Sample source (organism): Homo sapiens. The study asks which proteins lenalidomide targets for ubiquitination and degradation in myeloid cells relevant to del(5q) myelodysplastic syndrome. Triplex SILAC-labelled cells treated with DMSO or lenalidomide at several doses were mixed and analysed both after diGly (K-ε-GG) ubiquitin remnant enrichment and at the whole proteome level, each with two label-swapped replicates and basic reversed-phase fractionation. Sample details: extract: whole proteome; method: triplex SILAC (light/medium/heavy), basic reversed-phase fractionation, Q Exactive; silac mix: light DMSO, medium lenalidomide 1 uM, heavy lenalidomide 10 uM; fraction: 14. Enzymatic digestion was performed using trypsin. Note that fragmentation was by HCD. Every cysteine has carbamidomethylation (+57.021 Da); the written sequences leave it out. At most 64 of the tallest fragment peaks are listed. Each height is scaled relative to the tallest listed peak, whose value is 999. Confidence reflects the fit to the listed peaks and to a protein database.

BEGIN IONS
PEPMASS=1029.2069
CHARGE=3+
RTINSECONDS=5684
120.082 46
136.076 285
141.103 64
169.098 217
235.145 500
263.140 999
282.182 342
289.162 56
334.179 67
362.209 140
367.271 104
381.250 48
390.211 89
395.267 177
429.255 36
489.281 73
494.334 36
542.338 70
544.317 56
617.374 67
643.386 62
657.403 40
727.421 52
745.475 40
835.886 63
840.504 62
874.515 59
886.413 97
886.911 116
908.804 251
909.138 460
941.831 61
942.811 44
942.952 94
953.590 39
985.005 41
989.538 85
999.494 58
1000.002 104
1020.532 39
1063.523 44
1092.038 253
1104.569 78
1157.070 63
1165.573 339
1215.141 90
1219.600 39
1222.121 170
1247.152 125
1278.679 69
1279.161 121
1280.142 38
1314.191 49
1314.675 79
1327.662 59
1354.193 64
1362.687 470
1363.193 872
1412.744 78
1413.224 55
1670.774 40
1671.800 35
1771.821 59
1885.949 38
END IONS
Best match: VYVPALIFGQLLTSSNYDDDEKKVTGGR
Confidence: near certain
Chemical formula: C138H217N35O45
Theoretical neutral mass: 3084.5768 Da
Explained intensity: 84%
Protein's organism: Homo sapiens
Observed mass: 3084.599 Da
Residues whose order the peaks leave open: V1-Y2, A5-L6, S14-Y17, G26-R28
Ion assignments: {"263.140": "b2", "1363.193": "y25++ iso1", "235.145": "a2", "1362.687": "y25++", "909.138": "y25+++ iso1", "282.182": "internal PAL", "1165.573": "y21++", "136.076": "Imm-Y", "1092.038": "y20++", "908.804": "y25+++", "169.098": "internal PA", "395.267": "internal PALI", "1222.121": "y22++", "362.209": "b3", "886.911": "y16++ iso1", "1000.002": "y18++ iso1", "886.413": "y16++", "942.952": "y17++", "390.211": "y4", "989.538": "y9", "1104.569": "y10", "489.281": "y5", "542.338": "internal PALIF", "617.374": "y6", "1354.193": "y25-NH3++", "141.103": "internal PA-CO", "835.886": "y15++", "1157.070": "y21-NH3++", "643.386": "b6", "941.831": "y26+++", "1771.821": "y16", "874.515": "y8", "999.494": "y18++", "289.162": "y3", "1314.191": "y24++", "381.250": "internal VPAL", "120.082": "Imm-F", "1063.523": "y19++", "745.475": "y7", "1670.774": "y15", "1219.600": "y11"}